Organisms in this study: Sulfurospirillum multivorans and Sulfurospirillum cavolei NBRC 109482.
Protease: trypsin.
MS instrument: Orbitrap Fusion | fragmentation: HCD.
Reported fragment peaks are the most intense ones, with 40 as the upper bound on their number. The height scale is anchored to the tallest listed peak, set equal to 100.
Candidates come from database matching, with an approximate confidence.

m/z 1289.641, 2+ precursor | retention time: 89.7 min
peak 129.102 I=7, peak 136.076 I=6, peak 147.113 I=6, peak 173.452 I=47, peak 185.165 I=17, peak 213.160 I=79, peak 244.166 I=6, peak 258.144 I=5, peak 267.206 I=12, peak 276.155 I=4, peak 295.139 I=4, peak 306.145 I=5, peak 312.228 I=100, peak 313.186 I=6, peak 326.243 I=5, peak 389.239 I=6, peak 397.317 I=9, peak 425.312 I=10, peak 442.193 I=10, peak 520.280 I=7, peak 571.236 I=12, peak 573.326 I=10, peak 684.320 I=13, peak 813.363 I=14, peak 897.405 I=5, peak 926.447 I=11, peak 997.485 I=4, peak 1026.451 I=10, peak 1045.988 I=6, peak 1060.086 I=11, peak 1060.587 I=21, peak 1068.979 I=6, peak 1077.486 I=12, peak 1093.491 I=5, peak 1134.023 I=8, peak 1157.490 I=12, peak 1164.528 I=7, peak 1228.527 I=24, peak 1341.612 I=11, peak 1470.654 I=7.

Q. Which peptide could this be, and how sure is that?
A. VLVIPTNEELEIAMETM[Oxidation]EMIEK [95%]

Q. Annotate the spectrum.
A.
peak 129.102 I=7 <y1-H2O>, peak 136.076 I=6 <?>, peak 147.113 I=6 <y1>, peak 173.452 I=47 <?>, peak 185.165 I=17 <a2>, peak 213.160 I=79 <b2>, peak 244.166 I=6 <?>, peak 258.144 I=5 <y2-H2O>, peak 267.206 I=12 <?>, peak 276.155 I=4 <y2>, peak 295.139 I=4 <?>, peak 306.145 I=5 <?>, peak 312.228 I=100 <b3>, peak 313.186 I=6 <?>, peak 326.243 I=5 <int. LVI>, peak 389.239 I=6 <y3>, peak 397.317 I=9 <a4>, peak 425.312 I=10 <b4>, peak 442.193 I=10 <int. PTNE>, peak 520.280 I=7 <y4>, peak 571.236 I=12 <int. PTNEE>, peak 573.326 I=10 <?>, peak 684.320 I=13 <int. PTNEEL>, peak 813.363 I=14 <?>, peak 897.405 I=5 <y7>, peak 926.447 I=11 <?>, peak 997.485 I=4 <?>, peak 1026.451 I=10 <y8>, peak 1045.988 I=6 <?>, peak 1060.086 I=11 <?>, peak 1060.587 I=21 <?>, peak 1068.979 I=6 <y18-NH3++>, peak 1077.486 I=12 <y18++>, peak 1093.491 I=5 <y9-CH4SO>, peak 1134.023 I=8 <y19++>, peak 1157.490 I=12 <y9>, peak 1164.528 I=7 <y10-CH4SO>, peak 1228.527 I=24 <y10>, peak 1341.612 I=11 <y11>, peak 1470.654 I=7 <y12>.

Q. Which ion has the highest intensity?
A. Ion: b3. m/z: 312.228. Corresponds to the first 3 residues (VLV), charge 1+.

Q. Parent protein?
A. Acetate kinase (ackA, A0AA86ALM5, Sulfurospirillum multivorans), residues 379 to 400.

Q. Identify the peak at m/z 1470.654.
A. The peak at m/z 1470.654 comes from y12, that is, the last 12 residues (EIAMETMEMIEK), charge 1+.

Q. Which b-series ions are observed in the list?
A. b2, b3 and b4.